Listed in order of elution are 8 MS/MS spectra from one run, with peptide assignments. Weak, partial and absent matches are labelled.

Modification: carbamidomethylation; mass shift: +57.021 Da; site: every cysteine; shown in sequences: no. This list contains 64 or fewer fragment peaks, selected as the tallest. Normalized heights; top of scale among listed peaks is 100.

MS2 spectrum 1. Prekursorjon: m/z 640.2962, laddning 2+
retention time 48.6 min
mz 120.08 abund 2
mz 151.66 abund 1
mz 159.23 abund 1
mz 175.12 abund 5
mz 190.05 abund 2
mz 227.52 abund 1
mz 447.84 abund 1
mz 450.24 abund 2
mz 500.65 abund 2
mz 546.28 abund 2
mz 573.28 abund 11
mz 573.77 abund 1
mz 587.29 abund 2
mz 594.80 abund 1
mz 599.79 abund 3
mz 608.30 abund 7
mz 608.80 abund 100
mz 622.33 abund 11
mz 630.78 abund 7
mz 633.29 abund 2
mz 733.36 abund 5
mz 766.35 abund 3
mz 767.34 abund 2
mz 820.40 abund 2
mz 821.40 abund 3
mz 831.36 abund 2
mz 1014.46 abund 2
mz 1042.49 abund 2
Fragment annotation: 608.30 precursor-CH4SO 2+; 175.12 y1; 733.36 y6; 766.35 b7-CH4SO; 450.24 y3; 190.05 b1; 820.40 y7; 120.08 Imm-F
First choice: [Acetyl]-M[Oxidation]NRSPGEFQR - very likely
Modifications: acetylation on the N-terminus and oxidation on M1 | Theoretical neutral mass: 1278.5775 Da | Precursor error: +0.3 ppm

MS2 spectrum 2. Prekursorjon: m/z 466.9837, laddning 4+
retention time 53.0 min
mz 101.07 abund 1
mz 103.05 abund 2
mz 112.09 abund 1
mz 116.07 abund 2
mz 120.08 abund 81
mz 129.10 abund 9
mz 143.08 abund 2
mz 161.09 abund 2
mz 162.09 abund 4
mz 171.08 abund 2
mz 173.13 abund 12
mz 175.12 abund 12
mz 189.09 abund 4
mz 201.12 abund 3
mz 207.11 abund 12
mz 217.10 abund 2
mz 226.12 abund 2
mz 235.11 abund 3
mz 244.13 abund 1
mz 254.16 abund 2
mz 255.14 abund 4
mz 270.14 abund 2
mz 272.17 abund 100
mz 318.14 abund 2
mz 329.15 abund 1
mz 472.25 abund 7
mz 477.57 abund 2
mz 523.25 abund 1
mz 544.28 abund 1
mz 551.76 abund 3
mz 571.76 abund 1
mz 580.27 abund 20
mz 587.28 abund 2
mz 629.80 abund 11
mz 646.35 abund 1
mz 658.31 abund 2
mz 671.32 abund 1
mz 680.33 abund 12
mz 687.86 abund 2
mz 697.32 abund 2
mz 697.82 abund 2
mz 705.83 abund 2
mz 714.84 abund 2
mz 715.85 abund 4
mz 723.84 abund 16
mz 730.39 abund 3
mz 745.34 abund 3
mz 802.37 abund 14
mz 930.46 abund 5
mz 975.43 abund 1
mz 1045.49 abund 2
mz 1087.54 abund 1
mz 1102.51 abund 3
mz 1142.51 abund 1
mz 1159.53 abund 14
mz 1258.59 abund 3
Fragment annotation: 272.17 y2; 120.08 Imm-F; 173.13 internal TV-CO; 175.12 y1; 207.11 a2; 472.25 internal DTVR; 715.85 y14 2+; 255.14 y2-NH3; 189.09 internal ST; 235.11 b2; 201.12 internal TV; 161.09 internal ST-CO; 254.16 y2-H2O; 318.14 b3-H2O; 217.10 b2-H2O; 171.08 internal ST-H2O; 477.57 y14 3+; 244.13 internal DK; 544.28 y16 3+; 329.15 internal VGGD; 112.09 Imm-R-NH3
First choice: FSTVGGDKGSADTVRDPR - toss-up

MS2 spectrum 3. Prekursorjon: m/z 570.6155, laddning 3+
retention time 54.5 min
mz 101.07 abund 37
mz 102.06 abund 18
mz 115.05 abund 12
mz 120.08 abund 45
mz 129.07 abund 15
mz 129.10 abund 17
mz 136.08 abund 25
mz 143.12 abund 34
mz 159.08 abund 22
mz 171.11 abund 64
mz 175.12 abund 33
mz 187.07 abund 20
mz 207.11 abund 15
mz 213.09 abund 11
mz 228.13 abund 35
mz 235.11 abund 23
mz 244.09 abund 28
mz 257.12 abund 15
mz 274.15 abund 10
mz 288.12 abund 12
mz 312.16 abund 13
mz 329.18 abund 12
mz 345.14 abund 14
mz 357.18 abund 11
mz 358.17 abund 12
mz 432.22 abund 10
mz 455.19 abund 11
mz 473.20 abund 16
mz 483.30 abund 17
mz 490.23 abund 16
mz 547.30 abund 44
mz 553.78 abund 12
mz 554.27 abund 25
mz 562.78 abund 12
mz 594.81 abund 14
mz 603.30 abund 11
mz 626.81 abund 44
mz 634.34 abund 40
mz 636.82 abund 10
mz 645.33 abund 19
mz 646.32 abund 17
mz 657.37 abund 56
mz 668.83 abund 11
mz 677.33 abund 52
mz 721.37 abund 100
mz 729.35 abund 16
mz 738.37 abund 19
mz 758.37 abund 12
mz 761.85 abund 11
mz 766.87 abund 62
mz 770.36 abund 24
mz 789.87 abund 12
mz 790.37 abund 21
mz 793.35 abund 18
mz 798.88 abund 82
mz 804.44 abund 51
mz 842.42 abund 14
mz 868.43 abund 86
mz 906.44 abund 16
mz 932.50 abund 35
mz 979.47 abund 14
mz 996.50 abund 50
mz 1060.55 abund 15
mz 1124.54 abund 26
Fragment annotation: 721.37 y6; 868.43 y7; 798.88 y15 2+; 171.11 b2; 766.87 y15-CH4SO 2+; 657.37 y6-CH4SO; 677.33 y12 2+; 804.44 y7-CH4SO; 996.50 y8; 120.08 Imm-F; 626.81 y11 2+; 547.30 y4; 634.34 y5; 101.07 Imm-Q; 932.50 y8-CH4SO; 228.13 b3; 143.12 a2; 175.12 y1; 244.09 internal GGE; 1124.54 y9; 554.27 y9-NH3 2+; 770.36 y14 2+; 159.08 internal TG; 790.37 y15-NH3 2+; 187.07 internal GE; 645.33 y12-CH4SO 2+; 738.37 y14-CH4SO 2+; 102.06 Imm-E; 483.30 y4-CH4SO; 490.23 y8-NH3 2+; 257.12 internal QQ; 129.07 internal GA; 1060.55 y9-CH4SO; 594.81 y11-CH4SO 2+; 345.14 internal GGET; 979.47 y8-NH3; 562.78 y9 2+; 288.12 internal GET; 553.78 y9-H2O 2+; 358.17 internal TGAQ; 329.18 a4; 115.05 internal GG; 789.87 y15-H2O 2+; 668.83 y12-NH3 2+; 761.85 y14-NH3 2+; 357.18 b4; 274.15 y4 2+
First choice: LGGETGAQQFSSPM[Oxidation]KR - near certain
Modifications: oxidation on M14 | Theoretical neutral mass: 1708.8203 Da | Precursor error: +2.6 ppm
Likely interfering peptide: YAIM[Oxidation]DVNGNK/2 at m/z 570.77, with 235.11 b2; 432.22 y4; 646.32 y6; 793.35 y7; 906.44 y8

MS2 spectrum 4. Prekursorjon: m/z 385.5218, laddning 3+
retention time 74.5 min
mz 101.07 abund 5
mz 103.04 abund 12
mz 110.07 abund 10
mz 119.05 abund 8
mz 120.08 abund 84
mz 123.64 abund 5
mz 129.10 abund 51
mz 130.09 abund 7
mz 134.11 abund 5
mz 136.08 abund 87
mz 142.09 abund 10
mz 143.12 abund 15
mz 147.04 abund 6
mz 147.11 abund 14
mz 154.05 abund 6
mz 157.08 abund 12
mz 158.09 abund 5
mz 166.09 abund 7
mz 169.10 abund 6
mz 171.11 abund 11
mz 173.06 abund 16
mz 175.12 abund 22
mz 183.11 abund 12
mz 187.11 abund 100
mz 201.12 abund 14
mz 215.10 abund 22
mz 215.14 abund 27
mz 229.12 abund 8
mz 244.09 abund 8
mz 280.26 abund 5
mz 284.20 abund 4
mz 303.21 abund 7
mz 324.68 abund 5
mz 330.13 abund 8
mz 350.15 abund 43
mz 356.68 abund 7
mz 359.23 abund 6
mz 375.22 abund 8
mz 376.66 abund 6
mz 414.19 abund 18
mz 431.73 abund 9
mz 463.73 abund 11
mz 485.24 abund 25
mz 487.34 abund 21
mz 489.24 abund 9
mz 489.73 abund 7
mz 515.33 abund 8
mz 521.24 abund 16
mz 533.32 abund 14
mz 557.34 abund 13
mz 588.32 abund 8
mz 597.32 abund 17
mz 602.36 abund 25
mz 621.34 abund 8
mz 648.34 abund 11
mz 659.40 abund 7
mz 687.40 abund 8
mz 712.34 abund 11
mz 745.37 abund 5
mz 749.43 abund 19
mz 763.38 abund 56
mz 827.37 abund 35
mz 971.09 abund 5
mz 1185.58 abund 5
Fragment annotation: 120.08 Imm-F; 763.38 y6-CH4SO; 129.10 y1-H2O; 827.37 y6; 414.19 y6 2+; 597.32 y4; 521.24 y8 2+; 147.11 y1; 201.12 a2; 648.34 y5-CH4SO; 463.73 y7 2+; 712.34 y5; 431.73 y7-CH4SO 2+; 489.24 y8-CH4SO 2+; 229.12 b2; 330.13 internal DVD; 303.21 y2; 356.68 y5 2+; 130.09 y1-NH3; 324.68 y5-CH4SO 2+
First choice: LDVDDFM[Oxidation]RK - near certain
Modifications: oxidation on M7 | Theoretical neutral mass: 1153.5438 Da | Precursor error: -0.2 ppm

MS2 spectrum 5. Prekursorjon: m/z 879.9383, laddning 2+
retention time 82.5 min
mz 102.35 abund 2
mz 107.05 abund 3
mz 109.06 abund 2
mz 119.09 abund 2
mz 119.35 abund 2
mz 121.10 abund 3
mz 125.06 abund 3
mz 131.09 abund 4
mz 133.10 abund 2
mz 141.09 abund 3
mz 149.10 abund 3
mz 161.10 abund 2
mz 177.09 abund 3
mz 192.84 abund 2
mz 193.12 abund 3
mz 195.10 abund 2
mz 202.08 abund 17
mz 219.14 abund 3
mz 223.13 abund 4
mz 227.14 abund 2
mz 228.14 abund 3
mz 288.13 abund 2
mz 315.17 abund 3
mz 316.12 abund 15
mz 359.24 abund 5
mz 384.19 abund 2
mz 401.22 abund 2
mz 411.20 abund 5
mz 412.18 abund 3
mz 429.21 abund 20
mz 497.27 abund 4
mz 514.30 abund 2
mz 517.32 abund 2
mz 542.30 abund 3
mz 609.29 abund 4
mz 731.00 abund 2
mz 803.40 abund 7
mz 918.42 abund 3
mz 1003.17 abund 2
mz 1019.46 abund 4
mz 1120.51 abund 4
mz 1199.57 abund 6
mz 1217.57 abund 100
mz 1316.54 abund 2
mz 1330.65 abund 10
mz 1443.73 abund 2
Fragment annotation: 1217.57 y11; 429.21 b4; 202.08 b2; 316.12 b3; 1330.65 y12; 803.40 y7; 1199.57 y11-H2O; 411.20 b4-H2O; 359.24 y3; 609.29 y11 2+; 1019.46 y9; 1120.51 y10; 542.30 b5; 228.14 internal NL; 918.42 y8; 412.18 b4-NH3; 315.17 internal SNL; 288.13 a3; 1443.73 y13; 514.30 a5; 401.22 a4
First choice: NSNLLPTTDNSQDAIR - near certain
Modifications: none | Theoretical neutral mass: 1757.8544 Da | Precursor error: +4.3 ppm

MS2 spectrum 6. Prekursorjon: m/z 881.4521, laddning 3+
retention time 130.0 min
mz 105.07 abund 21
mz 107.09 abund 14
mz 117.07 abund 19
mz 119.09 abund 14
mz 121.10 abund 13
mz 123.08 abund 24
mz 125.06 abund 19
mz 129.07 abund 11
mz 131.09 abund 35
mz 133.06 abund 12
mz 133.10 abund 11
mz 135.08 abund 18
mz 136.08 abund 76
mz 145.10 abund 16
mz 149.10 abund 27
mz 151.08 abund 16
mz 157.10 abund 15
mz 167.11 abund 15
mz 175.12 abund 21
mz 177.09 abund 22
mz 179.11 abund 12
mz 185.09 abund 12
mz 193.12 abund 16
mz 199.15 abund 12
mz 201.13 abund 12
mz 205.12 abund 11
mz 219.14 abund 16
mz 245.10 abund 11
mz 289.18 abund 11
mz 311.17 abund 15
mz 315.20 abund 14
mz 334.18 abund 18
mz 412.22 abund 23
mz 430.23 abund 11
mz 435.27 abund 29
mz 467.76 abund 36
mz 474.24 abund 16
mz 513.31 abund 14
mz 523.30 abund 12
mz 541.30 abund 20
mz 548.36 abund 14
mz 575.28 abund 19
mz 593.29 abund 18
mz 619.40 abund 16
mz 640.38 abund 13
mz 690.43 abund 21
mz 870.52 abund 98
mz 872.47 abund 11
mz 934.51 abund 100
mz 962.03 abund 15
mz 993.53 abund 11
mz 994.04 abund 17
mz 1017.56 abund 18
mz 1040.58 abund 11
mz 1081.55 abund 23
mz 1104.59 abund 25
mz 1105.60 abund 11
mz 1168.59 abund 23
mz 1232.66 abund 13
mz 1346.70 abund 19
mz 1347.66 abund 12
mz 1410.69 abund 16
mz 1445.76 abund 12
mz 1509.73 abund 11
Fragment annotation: 934.51 y8; 870.52 y8-CH4SO; 136.08 Imm-Y; 467.76 y8 2+; 435.27 y3; 1104.59 y10-CH4SO; 1168.59 y10; 1081.55 y9; 690.43 y6; 175.12 y1; 541.30 internal PSISGV; 575.28 b6-H2O; 1346.70 b14; 334.18 b3; 1017.56 y9-CH4SO; 593.29 b6; 619.40 y5; 1410.69 y12; 474.24 b5-H2O; 548.36 y4; 1232.66 b13; 1445.76 y13-CH4SO
First choice: GLYSATPSISGVVNQSM[Oxidation]PM[Oxidation]AAIFLR - near certain
Modifications: oxidation on M17 and oxidation on M19 | Theoretical neutral mass: 2641.3244 Da | Precursor error: +3.8 ppm

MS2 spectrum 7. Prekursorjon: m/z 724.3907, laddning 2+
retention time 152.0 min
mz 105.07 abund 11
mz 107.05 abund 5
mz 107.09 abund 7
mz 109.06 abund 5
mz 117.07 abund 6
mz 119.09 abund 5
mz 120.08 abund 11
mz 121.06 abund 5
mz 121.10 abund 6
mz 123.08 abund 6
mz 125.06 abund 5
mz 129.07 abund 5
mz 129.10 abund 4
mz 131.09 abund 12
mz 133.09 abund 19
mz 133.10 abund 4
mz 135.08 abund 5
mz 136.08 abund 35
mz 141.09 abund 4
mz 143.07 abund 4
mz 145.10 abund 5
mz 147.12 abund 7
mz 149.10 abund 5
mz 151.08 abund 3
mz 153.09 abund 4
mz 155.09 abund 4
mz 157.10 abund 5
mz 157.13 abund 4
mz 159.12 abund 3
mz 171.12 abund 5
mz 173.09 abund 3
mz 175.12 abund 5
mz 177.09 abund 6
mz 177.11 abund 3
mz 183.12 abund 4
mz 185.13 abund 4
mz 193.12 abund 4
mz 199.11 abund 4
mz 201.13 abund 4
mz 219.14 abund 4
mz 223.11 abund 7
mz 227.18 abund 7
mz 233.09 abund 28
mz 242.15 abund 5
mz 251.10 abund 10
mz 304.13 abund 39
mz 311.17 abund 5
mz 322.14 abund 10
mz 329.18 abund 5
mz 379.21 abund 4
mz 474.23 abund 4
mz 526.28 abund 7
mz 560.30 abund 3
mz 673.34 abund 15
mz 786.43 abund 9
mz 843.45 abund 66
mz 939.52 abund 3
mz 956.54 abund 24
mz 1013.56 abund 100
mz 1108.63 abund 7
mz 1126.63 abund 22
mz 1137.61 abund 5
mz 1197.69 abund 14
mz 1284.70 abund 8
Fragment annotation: 1013.56 y9; 843.45 y7; 304.13 b3-H2O; 136.08 Imm-Y; 233.09 b2-H2O; 956.54 y8; 1126.63 y10; 673.34 y5; 1197.69 y11; 120.08 Imm-F; 322.14 b3; 251.10 b2; 786.43 y6; 1284.70 y12; 526.28 y4; 223.11 a2; 242.15 internal ALG; 329.18 internal SALG; 175.12 y1; 474.23 b5-H2O; 379.21 y3; 939.52 y8-NH3
First choice: YSALGLGLFFGFR - near certain
Modifications: none | Theoretical neutral mass: 1446.7660 Da | Precursor error: +0.6 ppm

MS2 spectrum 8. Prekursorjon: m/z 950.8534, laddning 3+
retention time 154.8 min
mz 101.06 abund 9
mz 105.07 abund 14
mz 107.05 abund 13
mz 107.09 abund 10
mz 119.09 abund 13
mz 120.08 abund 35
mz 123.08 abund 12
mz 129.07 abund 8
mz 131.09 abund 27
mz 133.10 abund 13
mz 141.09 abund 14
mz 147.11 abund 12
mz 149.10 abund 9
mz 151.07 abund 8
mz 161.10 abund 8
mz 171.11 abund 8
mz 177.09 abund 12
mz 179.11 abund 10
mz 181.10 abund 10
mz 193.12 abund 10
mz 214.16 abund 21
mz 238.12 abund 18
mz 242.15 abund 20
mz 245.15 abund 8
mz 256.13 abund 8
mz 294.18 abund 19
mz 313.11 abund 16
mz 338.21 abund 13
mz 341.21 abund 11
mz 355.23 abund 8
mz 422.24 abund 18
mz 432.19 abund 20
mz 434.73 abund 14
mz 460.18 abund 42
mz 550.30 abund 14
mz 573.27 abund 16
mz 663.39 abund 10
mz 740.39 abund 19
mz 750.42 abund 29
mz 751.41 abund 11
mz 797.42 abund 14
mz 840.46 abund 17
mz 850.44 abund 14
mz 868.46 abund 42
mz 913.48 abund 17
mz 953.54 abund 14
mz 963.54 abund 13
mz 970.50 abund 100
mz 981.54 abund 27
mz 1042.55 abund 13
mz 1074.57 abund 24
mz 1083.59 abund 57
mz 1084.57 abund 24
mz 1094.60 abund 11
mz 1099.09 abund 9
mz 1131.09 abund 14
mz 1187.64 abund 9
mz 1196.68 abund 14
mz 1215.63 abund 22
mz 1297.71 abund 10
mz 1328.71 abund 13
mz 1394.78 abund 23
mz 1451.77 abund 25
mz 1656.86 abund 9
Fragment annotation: 970.50 y9; 1083.59 y10; 868.46 b10; 120.08 Imm-F; 750.42 y7; 981.54 b11; 1451.77 y14; 1394.78 y13; 214.16 a2; 242.15 b2; 294.18 y2; 740.39 b8; 422.24 y4; 238.12 internal GPT-H2O; 913.48 y8; 840.46 a10; 850.44 b10-H2O; 1196.68 y11; 797.42 b9; 953.54 a11; 550.30 y5; 338.21 b3-NH3; 963.54 b11-H2O; 147.11 y1; 1094.60 b12; 663.39 y6; 1297.71 y12; 256.13 internal GPT; 355.23 b3; 171.11 internal LG
First choice: QIIAGEGAGALLTGFGPTLLGYSIQGAFK - near certain
Modifications: none | Theoretical neutral mass: 2849.5327 Da | Precursor error: +2.0 ppm

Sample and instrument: The sample analysed here came from Saccharomyces cerevisiae. The study asks how assembly of respiratory complex IV and ATP synthase (complex V) is coordinated in yeast mitochondria, identifying the protein Mra1 as a brake on complex IV assembly. Mitochondria from wild-type and knockout yeast were analysed by complexome profiling (blue-native gel slices) and by differential label-free proteomics of triplicate mitochondrial preparations. Mitochondria solubilised in digitonin for blue-native PAGE slices, or in Laemmli buffer for SDS-PAGE sections; in-gel tryptic digestion; nano-LC C18 reversed phase; Orbitrap Exploris 480, positive mode, data-dependent HCD MS/MS, label-free. Recorded for this sample: material: mitochondria. Proteins were digested with trypsin. Mass spectrometer used: Orbitrap Exploris 480.